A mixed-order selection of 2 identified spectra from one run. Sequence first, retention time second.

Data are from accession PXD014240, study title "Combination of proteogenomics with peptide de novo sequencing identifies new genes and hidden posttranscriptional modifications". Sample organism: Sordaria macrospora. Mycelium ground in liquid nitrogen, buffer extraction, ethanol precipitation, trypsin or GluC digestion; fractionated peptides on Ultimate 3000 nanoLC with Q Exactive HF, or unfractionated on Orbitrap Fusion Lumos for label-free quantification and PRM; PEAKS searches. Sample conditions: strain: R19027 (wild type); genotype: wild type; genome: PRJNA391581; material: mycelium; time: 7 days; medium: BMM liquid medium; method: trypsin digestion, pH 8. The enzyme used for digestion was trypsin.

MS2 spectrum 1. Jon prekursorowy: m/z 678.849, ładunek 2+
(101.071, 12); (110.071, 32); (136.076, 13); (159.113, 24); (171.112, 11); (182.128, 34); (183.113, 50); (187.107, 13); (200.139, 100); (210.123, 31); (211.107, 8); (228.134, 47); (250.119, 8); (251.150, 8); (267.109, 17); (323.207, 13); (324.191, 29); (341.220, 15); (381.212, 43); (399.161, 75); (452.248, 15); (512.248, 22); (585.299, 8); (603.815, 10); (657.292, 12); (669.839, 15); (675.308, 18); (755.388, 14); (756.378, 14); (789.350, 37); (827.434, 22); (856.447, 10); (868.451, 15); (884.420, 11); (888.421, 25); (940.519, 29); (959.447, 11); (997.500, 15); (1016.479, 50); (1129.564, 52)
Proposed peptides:
1) QVLGAVNYLHEN | high, 99%
Assigned peaks: a1 (101.071) | H immonium (110.071) | Y immonium (136.076) | internal LG (171.112) | a2 (200.139) | b2-H2O (210.123) | b2-NH3 (211.107) | b2 (228.134) | internal LH (251.150) | internal HE (267.109) | b3-H2O (323.207) | b3-NH3 (324.191) | b3 (341.220) | b4-NH3 (381.212) | y3 (399.161) | b5-NH3 (452.248) | y4 (512.248) | b11-H2O^2 (603.815) | y5-H2O (657.292) | prec-H2O^2 (669.839) | y5 (675.308) | y6 (789.350) | b8-H2O (827.434) | y7 (888.421) | b9-H2O (940.519) | y8 (959.447) | y9 (1016.479) | y10 (1129.564)
RT (min): 46.4

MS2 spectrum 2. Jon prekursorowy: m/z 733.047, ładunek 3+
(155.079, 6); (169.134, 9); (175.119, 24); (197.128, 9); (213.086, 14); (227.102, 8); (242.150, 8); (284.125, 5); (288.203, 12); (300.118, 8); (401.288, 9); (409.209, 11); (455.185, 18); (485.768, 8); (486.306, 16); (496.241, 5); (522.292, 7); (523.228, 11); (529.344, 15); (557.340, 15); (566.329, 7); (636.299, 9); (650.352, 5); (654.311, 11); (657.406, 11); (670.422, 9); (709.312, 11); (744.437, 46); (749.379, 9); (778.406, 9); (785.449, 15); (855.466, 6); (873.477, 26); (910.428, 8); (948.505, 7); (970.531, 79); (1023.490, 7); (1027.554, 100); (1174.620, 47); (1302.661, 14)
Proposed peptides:
1) GTSPDPVLQQFGPESQQLIR | high, 99%
Assigned peaks: internal PV-CO (169.134) | y1 (175.119) | internal PV (197.128) | internal PD (213.086) | internal PE (227.102) | internal LQ (242.150) | internal GPE (284.125) | y2 (288.203) | internal SPD (300.118) | y3 (401.288) | internal PDPV (409.209) | y8^2 (485.768) | internal PDPVL (522.292) | y4 (529.344) | internal PVLQQ (566.329) | b7-H2O (636.299) | internal PDPVLQ (650.352) | b7 (654.311) | y5 (657.406) | y6 (744.437) | b8-H2O (749.379) | y7-H2O (855.466) | y7 (873.477) | y8 (970.531) | y9 (1027.554) | y10 (1174.620)
RT (min): 69.5